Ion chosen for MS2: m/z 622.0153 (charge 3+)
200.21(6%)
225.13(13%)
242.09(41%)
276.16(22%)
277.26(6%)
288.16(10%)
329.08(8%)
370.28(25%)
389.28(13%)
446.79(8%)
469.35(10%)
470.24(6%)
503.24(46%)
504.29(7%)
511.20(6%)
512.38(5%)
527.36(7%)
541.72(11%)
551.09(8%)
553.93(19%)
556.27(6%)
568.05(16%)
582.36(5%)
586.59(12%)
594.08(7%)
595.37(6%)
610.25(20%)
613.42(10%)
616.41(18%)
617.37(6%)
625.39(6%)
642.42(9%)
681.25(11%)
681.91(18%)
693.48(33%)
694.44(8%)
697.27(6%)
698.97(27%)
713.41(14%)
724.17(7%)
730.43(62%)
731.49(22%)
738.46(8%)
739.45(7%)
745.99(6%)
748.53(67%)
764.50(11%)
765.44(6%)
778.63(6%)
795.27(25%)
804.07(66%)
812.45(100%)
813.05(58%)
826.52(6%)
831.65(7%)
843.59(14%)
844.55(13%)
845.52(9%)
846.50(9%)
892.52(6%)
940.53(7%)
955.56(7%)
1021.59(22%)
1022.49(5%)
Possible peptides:
  LHTELVAQELNLNITR (99%)
Matched intensity: 39%
Bonds covered: 9 of 15
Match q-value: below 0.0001
Neutral mass: 1863.024 Da
Fragment matches: y6 (730.43); y4 (503.24); b6 (693.48); b14(2+) (795.27); y6 iso1 (731.49); b9 (1021.59); y2 (276.16); y5 (616.41); b10(2+) (568.05); y7 (843.59); y6-17 (713.41); y3 (389.28); y10(2+) (586.59); b12(2+) (681.25); b7 (764.50); b8(2+) (446.79); b6 iso1 (694.44); y9(2+) (551.09); b13(2+) (738.46); y8-17 (955.56); y4 iso1 (504.29); b9(2+) (511.20); y7-17 (826.52); b7 iso1 (765.44); y5 iso1 (617.37); b8 (892.52); b9 iso1 (1022.49)

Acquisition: Sample origin: Cutibacterium granulosum DSM 20700. Digestion protease: trypsin. MS/MS on Orbitrap Fusion Lumos, fragmentation by CID. Low-resolution MS/MS; allow 0.5 m/z on fragment masses.